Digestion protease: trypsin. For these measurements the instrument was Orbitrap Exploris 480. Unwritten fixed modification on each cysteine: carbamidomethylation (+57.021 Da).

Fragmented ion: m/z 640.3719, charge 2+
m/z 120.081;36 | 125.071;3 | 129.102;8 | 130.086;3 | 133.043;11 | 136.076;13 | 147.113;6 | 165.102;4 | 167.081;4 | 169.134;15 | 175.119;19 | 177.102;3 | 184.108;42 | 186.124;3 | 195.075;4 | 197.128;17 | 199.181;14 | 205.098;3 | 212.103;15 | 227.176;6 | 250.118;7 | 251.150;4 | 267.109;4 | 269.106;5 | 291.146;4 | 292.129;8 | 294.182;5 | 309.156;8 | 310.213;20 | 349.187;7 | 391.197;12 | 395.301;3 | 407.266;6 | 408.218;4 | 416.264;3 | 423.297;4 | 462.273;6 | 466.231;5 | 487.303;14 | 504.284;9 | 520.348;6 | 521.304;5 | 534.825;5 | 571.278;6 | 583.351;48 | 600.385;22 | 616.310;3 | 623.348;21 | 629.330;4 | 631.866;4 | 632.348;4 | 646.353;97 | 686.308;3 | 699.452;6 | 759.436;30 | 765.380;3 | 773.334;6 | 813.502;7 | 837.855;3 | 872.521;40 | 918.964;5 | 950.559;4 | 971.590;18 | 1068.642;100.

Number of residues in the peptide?
12 amino acid residues.

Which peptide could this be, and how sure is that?
NPPVLIPSSVTR, probability 0.99

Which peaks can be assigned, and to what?
y1 (175.119) | y4 (462.273) | y6 (646.353) | y7 (759.436) | y8 (872.521) | y9 (971.590) | y10 (1068.642) | y10²⁺ (534.825) | y11²⁺ (583.351) | b2 (212.103) | b3 (309.156) | b5 (521.304) | y6-NH3 (629.330) | b2-NH3 (195.075) | b3-H2O (291.146) | b3-NH3 (292.129) | b4-NH3 (391.197) | b5-NH3 (504.284) | a2 (184.108) | internal PV-CO (169.134) | internal PV (197.128) | internal LI-CO (199.181) | internal LI (227.176) | internal PPV (294.182) | internal PVL (310.213) | internal PPVL (407.266) | internal PVLI (423.297) | internal PPVLI (520.348)

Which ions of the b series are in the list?
b2, b3 and b5.

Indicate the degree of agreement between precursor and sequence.
With a calculated m/z of 640.3721, the error comes to -0.3 ppm.

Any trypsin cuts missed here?
None were missed.

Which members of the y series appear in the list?
y1, y4, y6, y7, y8, y9, y10 and y11.